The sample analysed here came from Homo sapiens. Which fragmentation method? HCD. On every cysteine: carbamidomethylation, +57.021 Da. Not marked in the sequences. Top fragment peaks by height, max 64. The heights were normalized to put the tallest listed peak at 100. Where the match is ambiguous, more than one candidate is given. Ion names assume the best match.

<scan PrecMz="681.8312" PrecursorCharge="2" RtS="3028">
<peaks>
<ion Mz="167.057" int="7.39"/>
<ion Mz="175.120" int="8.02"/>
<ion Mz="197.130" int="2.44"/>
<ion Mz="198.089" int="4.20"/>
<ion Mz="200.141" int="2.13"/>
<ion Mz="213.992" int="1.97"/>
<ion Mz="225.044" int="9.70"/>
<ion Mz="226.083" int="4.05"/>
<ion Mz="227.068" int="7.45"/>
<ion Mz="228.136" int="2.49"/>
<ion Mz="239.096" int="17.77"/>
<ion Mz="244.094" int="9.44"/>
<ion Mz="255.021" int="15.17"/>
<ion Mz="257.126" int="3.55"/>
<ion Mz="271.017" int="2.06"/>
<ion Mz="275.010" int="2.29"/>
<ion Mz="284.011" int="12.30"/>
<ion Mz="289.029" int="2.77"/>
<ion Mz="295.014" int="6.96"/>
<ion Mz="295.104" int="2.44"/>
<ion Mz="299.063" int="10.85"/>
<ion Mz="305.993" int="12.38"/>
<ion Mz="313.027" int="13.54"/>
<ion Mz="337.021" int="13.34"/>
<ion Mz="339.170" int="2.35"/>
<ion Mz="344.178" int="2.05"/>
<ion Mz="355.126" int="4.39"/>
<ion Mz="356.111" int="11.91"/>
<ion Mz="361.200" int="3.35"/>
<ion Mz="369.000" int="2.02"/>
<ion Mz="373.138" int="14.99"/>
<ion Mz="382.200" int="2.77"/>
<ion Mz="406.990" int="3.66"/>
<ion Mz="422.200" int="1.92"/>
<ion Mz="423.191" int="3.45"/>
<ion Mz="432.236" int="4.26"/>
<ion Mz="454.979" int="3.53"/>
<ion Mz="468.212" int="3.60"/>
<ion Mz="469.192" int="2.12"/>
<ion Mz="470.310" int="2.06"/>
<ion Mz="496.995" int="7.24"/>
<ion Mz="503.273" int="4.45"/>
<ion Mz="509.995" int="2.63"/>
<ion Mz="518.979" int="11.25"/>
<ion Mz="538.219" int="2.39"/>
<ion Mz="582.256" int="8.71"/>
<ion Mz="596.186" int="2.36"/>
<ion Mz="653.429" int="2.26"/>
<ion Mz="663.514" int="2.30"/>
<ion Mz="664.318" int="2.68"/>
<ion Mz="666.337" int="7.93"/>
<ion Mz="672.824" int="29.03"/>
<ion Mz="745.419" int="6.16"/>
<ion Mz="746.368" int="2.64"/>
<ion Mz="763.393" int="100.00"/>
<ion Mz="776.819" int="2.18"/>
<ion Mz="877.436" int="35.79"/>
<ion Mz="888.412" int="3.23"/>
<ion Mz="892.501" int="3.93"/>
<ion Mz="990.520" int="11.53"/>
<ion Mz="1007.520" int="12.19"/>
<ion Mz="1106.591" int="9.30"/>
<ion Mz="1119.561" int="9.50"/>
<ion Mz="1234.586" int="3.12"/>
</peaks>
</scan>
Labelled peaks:
175.120,y1
361.200,y2
432.236,y3
503.273,y4
666.337,y5
763.393,y6
382.200,y6²⁺
877.436,y7
990.520,y8
1119.561,y9
1234.586,y10
244.094,b2
373.138,b3
344.178,y2-NH3
746.368,y6-NH3
226.083,b2-H2O
227.068,b2-NH3
355.126,b3-H2O
356.111,b3-NH3
468.212,b4-H2O
469.192,b4-NH3
582.256,b5-H2O
672.824,precursor-H2O²⁺
200.141,int(LN-CO)
228.136,int(LN)
Top hit: QDELNPYAAWR [0.99]
Modified residues: none | Calculated mass: 1361.6364 Da | Mass error: +8.4 ppm | From protein: Mitochondrial import inner membrane translocase subunit TIM44 (TIMM44, O43615) | Organism: Homo sapiens | Observed mass: 1361.648 Da | Residues whose order the peaks leave open: none